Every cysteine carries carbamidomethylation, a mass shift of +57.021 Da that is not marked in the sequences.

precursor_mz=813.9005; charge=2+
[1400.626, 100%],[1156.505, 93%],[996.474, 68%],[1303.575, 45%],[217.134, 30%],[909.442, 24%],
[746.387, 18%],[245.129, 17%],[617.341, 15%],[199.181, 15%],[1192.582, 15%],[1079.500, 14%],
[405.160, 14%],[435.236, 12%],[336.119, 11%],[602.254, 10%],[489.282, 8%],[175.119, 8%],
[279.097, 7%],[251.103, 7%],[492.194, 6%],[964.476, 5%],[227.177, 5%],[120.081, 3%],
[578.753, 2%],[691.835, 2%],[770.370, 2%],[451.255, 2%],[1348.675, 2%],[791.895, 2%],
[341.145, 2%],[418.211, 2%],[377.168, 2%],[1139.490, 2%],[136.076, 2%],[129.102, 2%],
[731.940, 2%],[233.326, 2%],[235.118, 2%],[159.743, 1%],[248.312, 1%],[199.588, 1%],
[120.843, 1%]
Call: LLPFCSYEQSNIR 0.99
Formula: C72H111N19O22S
Calculated monoisotopic mass: 1625.7872 Da
Intensity explained: 82%
Backbone bonds with an ion: 9 of 12
Taxon: Trichoplusia ni
Precursor neutral mass: 1625.786 Da
Residues the ladder does not order: S10-I12
Fragment ions: 120.081: immonium F; 136.076: immonium Y; 175.119: y1+; 199.181: a2+; 217.134: int PF-CO; 227.177: b2+; 245.129: int PF; 251.103: int SY; 405.160: int PFC; 489.282: y4+; 492.194: int PFCS; 578.753: y9++; 617.341: y5+; 746.387: y6+; 909.442: y7+; 996.474: y8+; 1156.505: y9+; 1303.575: y10+; 1400.626: y11+

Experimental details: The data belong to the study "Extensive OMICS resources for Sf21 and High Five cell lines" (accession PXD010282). Organisms in this study: Spodoptera frugiperda and Trichoplusia ni. Sample details: strain: High Five; material: cells; extract: tryptic peptides, high pH reversed-phase prefractionated; method: MaxQuant Andromeda peak list, HCD FTMS. The enzyme used for digestion was trypsin. Fragment m/z values are singly charged equivalents where a charge could be assigned, and as recorded otherwise.